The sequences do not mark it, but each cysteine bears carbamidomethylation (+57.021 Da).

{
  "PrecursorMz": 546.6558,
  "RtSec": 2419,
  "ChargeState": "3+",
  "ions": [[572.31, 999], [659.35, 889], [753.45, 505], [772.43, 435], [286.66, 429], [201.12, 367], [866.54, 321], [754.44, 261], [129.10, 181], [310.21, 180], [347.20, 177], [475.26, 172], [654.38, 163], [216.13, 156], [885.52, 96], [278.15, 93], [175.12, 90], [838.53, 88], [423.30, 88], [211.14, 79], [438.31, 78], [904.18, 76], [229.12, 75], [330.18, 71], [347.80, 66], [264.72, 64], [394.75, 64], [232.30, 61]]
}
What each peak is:
175.12,y1 +R
347.20,y3 +AT
475.26,y4 +Q
572.31,y5 +P
286.66,y5++
659.35,y6 +S
330.18,y6++
772.43,y7 +L
885.52,y8 +L
229.12,b2 +DL
654.38,b6
753.45,b7 +V
866.54,b8 +L
278.15,y5-NH3++
201.12,a2
211.14,PL internal
216.13,SK internal
310.21,PLV internal
438.31,KPLV internal
Peptide call: DLSKPLVLLSPQATR
How sure: very strong, 99%
Modifications: none; Monoisotopic mass: 1636.9512 Da; Precursor error: -3.4 ppm; Species: Escherichia coli; Termini: one end was not made by the enzyme; Order not fixed by the main ion series: D1-L2, S3-L6, A13-T14

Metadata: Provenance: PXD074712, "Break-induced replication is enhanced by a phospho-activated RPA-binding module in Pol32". Species in the dataset: Escherichia coli and Saccharomyces cerevisiae. The study asks whether the Pol32 subunit of DNA polymerase delta contains a phosphorylation-regulated RPA-binding module that promotes break-induced replication. Recombinant Trx-Pol32 RBM fusion protein, expressed in E. coli, was phosphorylated in vitro by different TAP-tagged yeast kinases. Phosphorylation sites were then mapped by mass spectrometry. The sample: material: recombinant Trx-Pol32 RBM (aa 248-264) fusion protein expressed in E. coli; treatment: in vitro kinase reaction with TAP-tagged Cka2. Digestion: trypsin. How were the spectra acquired? On Orbitrap Exploris 480, using HCD.